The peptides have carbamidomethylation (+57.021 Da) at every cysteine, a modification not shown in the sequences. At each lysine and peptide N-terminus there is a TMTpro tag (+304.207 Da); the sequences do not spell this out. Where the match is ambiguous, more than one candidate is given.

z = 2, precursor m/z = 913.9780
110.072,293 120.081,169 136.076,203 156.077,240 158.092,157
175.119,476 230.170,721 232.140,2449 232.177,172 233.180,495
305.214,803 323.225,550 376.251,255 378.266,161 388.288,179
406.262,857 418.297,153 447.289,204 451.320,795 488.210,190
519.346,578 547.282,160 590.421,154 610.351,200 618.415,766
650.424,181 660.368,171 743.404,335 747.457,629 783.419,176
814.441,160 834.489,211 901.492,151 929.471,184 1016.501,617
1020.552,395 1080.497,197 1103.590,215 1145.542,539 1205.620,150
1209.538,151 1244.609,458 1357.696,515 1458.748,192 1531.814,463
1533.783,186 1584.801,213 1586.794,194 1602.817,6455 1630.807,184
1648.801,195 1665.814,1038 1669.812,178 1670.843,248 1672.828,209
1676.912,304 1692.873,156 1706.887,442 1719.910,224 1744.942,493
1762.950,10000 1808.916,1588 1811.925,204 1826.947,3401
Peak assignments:
158.09	y1-NH3
175.12	y1
232.14	y2
305.21	tag ion
378.27	a1
406.26	b1
519.35	b2
547.28	y5
590.42	a3
618.42	b3
660.37	y6
743.40	y7-CH4SO
747.46	b4
834.49	b5
929.47	y9-CH4SO
1016.50	y10-CH4SO
1020.55	b7
1080.50	y10
1103.59	b8-CH4SO
1145.54	y11-CH4SO
1209.54	y11
1244.61	y12-CH4SO
1357.70	y13-CH4SO
1531.81	b12-CH4SO
1826.95	p
Candidate: TLVESGEM[+15.9949]ILSDGR - near certain, 99%
PTMs: oxidation on M8
Error: -0.1 ppm
Bond coverage: 10 of 13
From protein: von Willebrand factor A domain-containing protein 8 (VWA8, A0A9F2NQF7)
Position in protein: 766-779
Protein's organism: Python bivittatus
Neutral mass: 1825.941 Da
Order not fixed by the main ion series: G6-E7, L10-D12

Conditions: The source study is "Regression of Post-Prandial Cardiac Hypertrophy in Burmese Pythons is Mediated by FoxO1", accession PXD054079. Material from Python bivittatus was analysed. The sample: material: heart ventricle tissue; mixed: pooled feeding timepoints (TMT multiplex). Protease for the digest: trypsin. Data were collected on Q Exactive HF-X. Where isotope peaks gave a fragment's charge, it was converted to its singly charged m/z.